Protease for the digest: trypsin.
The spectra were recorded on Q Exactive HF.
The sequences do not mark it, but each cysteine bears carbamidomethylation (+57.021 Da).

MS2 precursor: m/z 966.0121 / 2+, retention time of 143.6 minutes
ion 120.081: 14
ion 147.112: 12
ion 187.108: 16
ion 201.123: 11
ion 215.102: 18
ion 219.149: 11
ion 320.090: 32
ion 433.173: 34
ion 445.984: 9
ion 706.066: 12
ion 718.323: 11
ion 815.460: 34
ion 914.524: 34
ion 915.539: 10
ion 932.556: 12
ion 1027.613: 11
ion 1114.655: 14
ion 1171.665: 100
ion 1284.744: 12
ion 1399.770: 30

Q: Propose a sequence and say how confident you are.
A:
#1 DVIGM[+15.9949]DIGSIVELNQLAK (99%)

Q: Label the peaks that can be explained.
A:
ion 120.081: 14 [none]
ion 147.112: 12 [y1]
ion 187.108: 16 [a2]
ion 201.123: 11 [y2-NH3]
ion 215.102: 18 [b2]
ion 219.149: 11 [none]
ion 320.090: 32 [GM[+15.9949]D internal]
ion 433.173: 34 [IGM[+15.9949]D internal]
ion 445.984: 9 [none]
ion 706.066: 12 [none]
ion 718.323: 11 [none]
ion 815.460: 34 [y7]
ion 914.524: 34 [y8]
ion 915.539: 10 [none]
ion 932.556: 12 [none]
ion 1027.613: 11 [y9]
ion 1114.655: 14 [none]
ion 1171.665: 100 [y11]
ion 1284.744: 12 [y12]
ion 1399.770: 30 [y13]

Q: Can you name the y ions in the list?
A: y1, y7, y8, y9, y11, y12 and y13.

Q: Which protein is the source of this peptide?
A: Flagellar motor switch protein FliN (NAMH_1345, B9L5V0, Nautilia profundicola), residues 210 to 227.